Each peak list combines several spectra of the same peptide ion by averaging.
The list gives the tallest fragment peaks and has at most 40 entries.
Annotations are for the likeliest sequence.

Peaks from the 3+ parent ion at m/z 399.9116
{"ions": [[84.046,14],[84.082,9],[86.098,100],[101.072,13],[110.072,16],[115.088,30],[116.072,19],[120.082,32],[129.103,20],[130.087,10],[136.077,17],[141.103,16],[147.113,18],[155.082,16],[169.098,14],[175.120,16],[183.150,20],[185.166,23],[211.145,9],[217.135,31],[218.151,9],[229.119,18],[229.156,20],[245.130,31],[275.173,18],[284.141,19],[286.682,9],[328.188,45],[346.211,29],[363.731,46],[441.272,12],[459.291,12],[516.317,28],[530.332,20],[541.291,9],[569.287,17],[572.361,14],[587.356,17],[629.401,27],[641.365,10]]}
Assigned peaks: y(1) +K at 147.11 | y(2) +A at 218.15 | y(3) +G at 275.17 | y(4) +A at 346.21 | y(5) +L at 459.29 | y(6) +A at 530.33 | b(2) +ID at 229.12 | b(3) +V at 328.19 | b(4) +I at 441.27 | y(1)-H2O at 129.10 | y(1)-NH3 at 130.09 | y(7)-NH3 at 641.37 | imm(Q-NH3) at 84.05 | imm(K-NH3) at 84.08 | imm(L/I) at 86.10 | imm(Q) at 101.07
Match: IDVIVQALAGAK
Match confidence: 99%
Mods: none
Bond coverage: 9 of 11
Source protein: NADH-quinone oxidoreductase subunit G (nuoG, P33602)
Protein positions: 483-494

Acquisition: The material is from Escherichia coli. MS2 fragmentation method: HCD.